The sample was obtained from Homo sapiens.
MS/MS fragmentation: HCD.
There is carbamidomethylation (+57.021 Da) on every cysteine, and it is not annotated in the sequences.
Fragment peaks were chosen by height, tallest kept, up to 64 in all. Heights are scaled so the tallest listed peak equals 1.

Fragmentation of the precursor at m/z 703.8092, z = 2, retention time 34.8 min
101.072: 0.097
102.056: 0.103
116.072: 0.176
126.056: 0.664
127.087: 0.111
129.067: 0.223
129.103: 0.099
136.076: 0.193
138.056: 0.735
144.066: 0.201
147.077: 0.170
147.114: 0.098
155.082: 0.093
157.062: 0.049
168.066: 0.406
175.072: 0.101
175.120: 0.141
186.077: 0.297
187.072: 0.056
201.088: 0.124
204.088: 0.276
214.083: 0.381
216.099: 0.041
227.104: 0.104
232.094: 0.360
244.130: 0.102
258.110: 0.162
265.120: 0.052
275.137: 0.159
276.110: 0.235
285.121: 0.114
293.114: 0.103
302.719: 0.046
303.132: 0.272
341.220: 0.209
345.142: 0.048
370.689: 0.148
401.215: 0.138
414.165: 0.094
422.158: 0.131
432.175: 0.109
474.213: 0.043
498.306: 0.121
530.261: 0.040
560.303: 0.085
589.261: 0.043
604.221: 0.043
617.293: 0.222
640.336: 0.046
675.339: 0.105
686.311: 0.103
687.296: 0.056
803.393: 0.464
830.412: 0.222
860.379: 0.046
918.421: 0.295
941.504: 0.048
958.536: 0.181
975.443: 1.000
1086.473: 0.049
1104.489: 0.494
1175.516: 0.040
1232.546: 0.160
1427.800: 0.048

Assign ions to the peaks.
116.07  y1 +P
401.22  y3 +RE
530.26  y4 +E
617.29  y5 +S
803.39  y7 +VS
918.42  y8 +D
975.44  y9 +G
1104.49  y10 +E
1175.52  y11 +A
1232.55  y12 +G
175.07  b2 +SS
232.09  b3 +G
303.13  b4 +A
432.18  b5 +E
604.22  b7 +GD
227.10  y2-H2O
686.31  y6-H2O
687.30  y6-NH3
1086.47  y10-H2O
157.06  b2-H2O
214.08  b3-H2O
285.12  b4-H2O
414.17  b5-H2O
147.08  a2
275.14  a4
101.07  internal GA-CO
129.07  internal GA
187.07  internal EG
201.09  internal AE
216.10  internal SGA
258.11  internal GAE
345.14  internal SGAE
102.06  immonium E

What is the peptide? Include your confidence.
SSGAEGDVSSEREP
Confidence: 0.99
Competing matches: none in contention

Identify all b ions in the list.
b2, b3, b4, b5 and b7.

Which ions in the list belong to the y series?
y1, y3, y4, y5, y7, y8, y9, y10, y11 and y12.

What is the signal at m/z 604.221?
The ion at m/z 604.221 is b7, corresponding to the first 7 residues (SSGAEGD), charge 1+.

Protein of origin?
D-aminoacyl-tRNA deacylase 1 (DTD1, Q8TEA8), residues 196 to 209.